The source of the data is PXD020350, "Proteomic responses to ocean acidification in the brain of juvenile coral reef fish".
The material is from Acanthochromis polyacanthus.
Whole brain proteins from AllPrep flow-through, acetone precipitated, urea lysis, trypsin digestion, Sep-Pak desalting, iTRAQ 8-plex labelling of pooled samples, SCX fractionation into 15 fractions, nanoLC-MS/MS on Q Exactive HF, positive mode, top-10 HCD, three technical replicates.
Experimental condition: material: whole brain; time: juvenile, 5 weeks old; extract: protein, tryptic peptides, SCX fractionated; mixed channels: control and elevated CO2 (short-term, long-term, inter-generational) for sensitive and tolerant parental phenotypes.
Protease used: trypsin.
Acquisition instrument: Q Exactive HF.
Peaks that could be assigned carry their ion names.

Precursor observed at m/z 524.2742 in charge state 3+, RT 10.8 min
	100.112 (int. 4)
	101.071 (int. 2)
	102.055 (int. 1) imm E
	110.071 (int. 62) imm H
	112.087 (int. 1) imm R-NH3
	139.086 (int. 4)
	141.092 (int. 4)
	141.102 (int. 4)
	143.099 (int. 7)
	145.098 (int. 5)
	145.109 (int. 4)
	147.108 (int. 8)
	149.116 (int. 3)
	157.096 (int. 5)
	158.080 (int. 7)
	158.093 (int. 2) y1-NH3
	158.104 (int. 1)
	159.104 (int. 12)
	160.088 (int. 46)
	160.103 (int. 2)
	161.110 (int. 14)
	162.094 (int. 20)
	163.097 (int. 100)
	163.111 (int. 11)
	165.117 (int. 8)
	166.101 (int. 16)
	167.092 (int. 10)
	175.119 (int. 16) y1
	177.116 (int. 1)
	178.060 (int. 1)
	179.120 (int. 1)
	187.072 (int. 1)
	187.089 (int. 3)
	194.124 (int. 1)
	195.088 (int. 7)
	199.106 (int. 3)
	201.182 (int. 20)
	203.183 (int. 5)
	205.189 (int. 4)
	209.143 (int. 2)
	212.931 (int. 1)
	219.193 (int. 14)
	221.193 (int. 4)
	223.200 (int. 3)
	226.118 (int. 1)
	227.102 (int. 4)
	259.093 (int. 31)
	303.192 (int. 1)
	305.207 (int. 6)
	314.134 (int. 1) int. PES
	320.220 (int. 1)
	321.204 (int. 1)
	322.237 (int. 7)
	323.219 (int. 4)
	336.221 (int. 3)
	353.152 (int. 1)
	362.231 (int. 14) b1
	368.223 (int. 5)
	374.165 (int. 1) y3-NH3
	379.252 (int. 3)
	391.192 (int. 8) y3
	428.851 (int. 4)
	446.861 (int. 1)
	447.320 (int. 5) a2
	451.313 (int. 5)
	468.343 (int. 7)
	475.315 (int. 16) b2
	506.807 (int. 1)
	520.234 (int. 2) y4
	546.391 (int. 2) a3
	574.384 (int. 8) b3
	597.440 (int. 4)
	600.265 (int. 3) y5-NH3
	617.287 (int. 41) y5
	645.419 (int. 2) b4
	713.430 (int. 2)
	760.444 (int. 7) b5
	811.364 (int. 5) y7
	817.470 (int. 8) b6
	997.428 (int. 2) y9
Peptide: [iTRAQ8plex]-GLVADGHPESER
Reliability: firm, 99%
PTMs: an iTRAQ 8-plex tag on the N-terminus
Explained intensity: 31%
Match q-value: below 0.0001
Measured neutral mass: 1569.801 Da
Residues the ladder does not order: S10-E11